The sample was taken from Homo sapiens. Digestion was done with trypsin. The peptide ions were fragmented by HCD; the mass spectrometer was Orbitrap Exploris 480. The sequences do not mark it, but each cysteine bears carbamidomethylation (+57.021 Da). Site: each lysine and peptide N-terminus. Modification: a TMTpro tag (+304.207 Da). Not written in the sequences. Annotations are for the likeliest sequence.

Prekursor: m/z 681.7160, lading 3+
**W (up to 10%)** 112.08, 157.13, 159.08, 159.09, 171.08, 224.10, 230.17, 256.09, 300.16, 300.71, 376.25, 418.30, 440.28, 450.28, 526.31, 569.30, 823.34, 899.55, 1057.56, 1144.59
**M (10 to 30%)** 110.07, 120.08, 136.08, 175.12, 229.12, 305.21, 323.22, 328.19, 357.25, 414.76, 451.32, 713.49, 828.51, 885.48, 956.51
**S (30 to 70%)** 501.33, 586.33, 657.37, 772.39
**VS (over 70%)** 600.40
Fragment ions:
- 175.12: y1 +R
- 586.33: y5
- 657.37: y6 +A
- 772.39: y7 +D
- 885.48: y8 +I
- 956.51: y9 +A
- 1057.56: y10 +T
- 1144.59: y11 +S
- 501.33: b2 +PV
- 600.40: b3 +V
- 713.49: b4 +I
- 828.51: b5 +D
- 899.55: b6 +A
- 569.30: y5-NH3
- 159.08: int AS
- 229.12: int ID
- 300.16: int IDA
- 328.19: int VID
- 305.21: whole tag
Proposed sequence: PVVIDASTAIDAPSNLR
Certainty: very high, 99%
Chemical formula: C83[13C]7H152N22[15N]2O29
Monoisotopic mass: 2042.1333 Da
Share of listed intensity explained: 71%
Cleavages seen: 12 of 16
Cleavage: one end was not made by the enzyme